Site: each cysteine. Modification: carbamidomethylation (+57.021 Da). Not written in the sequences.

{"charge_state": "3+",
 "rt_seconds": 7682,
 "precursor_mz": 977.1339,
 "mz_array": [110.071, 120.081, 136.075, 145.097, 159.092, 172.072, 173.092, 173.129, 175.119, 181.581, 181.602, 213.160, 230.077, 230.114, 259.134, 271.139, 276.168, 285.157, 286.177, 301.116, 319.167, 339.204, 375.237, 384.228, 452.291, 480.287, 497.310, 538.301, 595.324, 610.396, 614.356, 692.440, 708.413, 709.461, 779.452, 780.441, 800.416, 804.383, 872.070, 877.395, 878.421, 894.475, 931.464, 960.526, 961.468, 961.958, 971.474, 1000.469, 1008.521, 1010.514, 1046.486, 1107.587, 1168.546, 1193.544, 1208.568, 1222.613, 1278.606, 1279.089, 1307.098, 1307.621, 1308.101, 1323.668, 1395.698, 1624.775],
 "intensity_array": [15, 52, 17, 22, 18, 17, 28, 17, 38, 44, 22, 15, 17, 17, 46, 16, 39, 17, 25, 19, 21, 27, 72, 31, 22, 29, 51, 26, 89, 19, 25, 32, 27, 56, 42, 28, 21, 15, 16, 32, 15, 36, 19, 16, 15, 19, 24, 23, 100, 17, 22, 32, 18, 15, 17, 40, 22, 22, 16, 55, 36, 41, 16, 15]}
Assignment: TALASAVDAMDFINDATDVNDALGYVTR (secure, 99%)
Elemental formula: C125H197N33O46S; Calculated monoisotopic mass: 2928.3811 Da; Error: -0.4 ppm; Matched intensity: 52%; Bonds covered: 19 of 27; Protein: Collagen alpha-1(VI) chain (COL6A1, P12109); Protein's organism: Homo sapiens; Termini: one end was not made by the enzyme; Order taken from the database: T1-A2, A4-V7, D8-A9, I13-A16
Labelled peaks: 1008.521 [y9], 595.324 [y5], 375.237 [y3], 120.081 [immonium F], 779.452 [y7], 1323.668 [y12], 1222.613 [y11], 276.168 [y2], 175.119 [y1], 894.475 [y8], 1107.587 [y10], 173.092 [b2], 708.413 [y6], 339.204 [b4-H2O], 538.301 [y4], 286.177 [b3], 614.356 [b7], 971.474 [prec-NH3³⁺], 145.097 [a2], 1046.486 [b11], 1278.606 [y24-NH3²⁺], 800.416 [b9], 301.116 [internal NDA], 931.464 [b10], 136.075 [immonium Y], 230.077 [internal ND], 230.114 [internal ASA], 1193.544 [b12]

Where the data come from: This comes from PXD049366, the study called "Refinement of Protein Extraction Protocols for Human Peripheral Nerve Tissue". The biological material was derived from Homo sapiens. Sample details: material: sural nerve tissue, fresh frozen; extract: RIPA buffer then 8 M urea, Bullet Blender; dose: 4700 µg tissue. Digestion of the proteins employed trypsin. Mass spectrometer Orbitrap Eclipse, fragmentation HCD.